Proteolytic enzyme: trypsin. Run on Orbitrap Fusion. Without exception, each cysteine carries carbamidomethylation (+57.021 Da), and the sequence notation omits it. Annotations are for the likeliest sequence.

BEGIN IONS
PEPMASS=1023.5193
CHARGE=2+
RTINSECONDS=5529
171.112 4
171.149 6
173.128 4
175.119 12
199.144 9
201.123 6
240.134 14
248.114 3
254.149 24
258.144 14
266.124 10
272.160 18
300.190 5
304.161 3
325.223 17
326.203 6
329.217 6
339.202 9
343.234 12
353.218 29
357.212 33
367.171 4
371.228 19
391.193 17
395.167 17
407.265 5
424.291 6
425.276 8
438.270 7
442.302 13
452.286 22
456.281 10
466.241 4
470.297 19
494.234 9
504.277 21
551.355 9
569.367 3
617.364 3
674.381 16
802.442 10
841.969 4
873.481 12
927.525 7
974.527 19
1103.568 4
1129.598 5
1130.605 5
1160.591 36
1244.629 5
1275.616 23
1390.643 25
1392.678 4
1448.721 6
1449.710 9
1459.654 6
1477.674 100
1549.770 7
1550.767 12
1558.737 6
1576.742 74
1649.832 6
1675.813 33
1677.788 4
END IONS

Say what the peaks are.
{"y_14": 1477.674, "y_15": 1576.742, "y_11": 1160.591, "internal GTVV": 357.212, "y_16": 1675.813, "b_4-H2O": 353.218, "y_13": 1390.643, "b_3-H2O": 254.149, "y_12": 1275.616, "b_5-H2O": 452.286, "y_4": 504.277, "b_4": 371.228, "y_9": 974.527, "b_5": 470.297, "b_3": 272.160, "y_3": 391.193, "y_6": 674.381, "internal GTV-H2O": 240.134, "internal GTV": 258.144, "a_5": 442.302, "y_1": 175.119, "a_4": 343.234, "y_8": 873.481, "y_7": 802.442, "internal VV": 199.144, "b_6-H2O": 551.355, "internal TV": 201.123, "y_14-H2O": 1459.654, "internal VV-CO": 171.149, "y_15-H2O": 1558.737, "internal TVV": 300.190, "y_10": 1103.568, "b_2": 171.112, "internal TV-CO": 173.128, "y_2": 304.161, "b_6": 569.367, "y_5": 617.364}

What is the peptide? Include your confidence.
IGTVVVSDDGETAQGILSER (0.99)
Looks chimeric with: AGHEVTGFDMAPVEVAGVTR [z=2] - b_3 266.124, b_4 395.167, b_5 494.234, y_9 927.525, y_11 1129.598, y_12 1244.629, y_14 1448.721, y_15 1549.770